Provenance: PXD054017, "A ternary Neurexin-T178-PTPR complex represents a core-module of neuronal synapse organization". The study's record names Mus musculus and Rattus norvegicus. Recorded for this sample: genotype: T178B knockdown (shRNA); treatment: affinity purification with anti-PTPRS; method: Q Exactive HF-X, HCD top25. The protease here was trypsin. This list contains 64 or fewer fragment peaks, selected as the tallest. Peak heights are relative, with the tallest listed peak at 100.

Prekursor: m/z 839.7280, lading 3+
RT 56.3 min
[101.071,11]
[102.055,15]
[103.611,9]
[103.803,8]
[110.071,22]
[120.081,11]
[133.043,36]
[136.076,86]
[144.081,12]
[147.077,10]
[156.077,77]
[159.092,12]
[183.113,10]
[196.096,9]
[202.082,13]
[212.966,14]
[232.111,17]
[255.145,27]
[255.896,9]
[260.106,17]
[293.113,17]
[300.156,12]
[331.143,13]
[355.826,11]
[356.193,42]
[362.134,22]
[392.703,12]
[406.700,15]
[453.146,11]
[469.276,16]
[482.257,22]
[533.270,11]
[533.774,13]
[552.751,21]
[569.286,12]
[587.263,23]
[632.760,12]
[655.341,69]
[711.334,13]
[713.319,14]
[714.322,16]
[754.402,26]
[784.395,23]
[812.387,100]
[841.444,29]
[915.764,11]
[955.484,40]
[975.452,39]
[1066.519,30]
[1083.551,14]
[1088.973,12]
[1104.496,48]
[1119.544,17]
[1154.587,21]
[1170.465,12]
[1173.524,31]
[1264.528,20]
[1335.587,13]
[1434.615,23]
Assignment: TPRDENVYEC(+57.02)VAQNSVGEITVH
Est. probability: 99%
Molecular formula: C105H165N31O39S | Bond coverage: 15 of 21 | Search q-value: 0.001 | Cleavage: one end was not made by the enzyme | Stretches of unproven order: T1-N6, G17-E18
Assigned peaks: 156.077 is y1, 255.145 is y2, 356.193 is y3, 469.276 is y4, 655.341 is y6, 754.402 is y7, 841.444 is y8, 955.484 is y9, 1083.551 is y10, 1154.587 is y11, 713.319 is b6, 812.387 is b7, 406.700 is b7^2+, 975.452 is b8, 1104.496 is b9, 552.751 is b9^2+, 1264.528 is b10, 632.760 is b10^2+, 1434.615 is b12, 1066.519 is y10-NH3, 533.270 is y10-H2O^2+, 569.286 is y11-NH3^2+, 784.395 is a7, 202.082 is int. NS, 232.111 is int. C(+57.02)V-CO, 260.106 is int. C(+57.02)V, 293.113 is int. YE, 300.156 is int. GEI, 331.143 is int. C(+57.02)VA, 453.146 is int. YEC(+57.02), 101.071 is imm. Q, 102.055 is imm. E, 110.071 is imm. H, 133.043 is imm. C(cam), 136.076 is imm. Y, 533.774 is y10-H2O^2+ isotope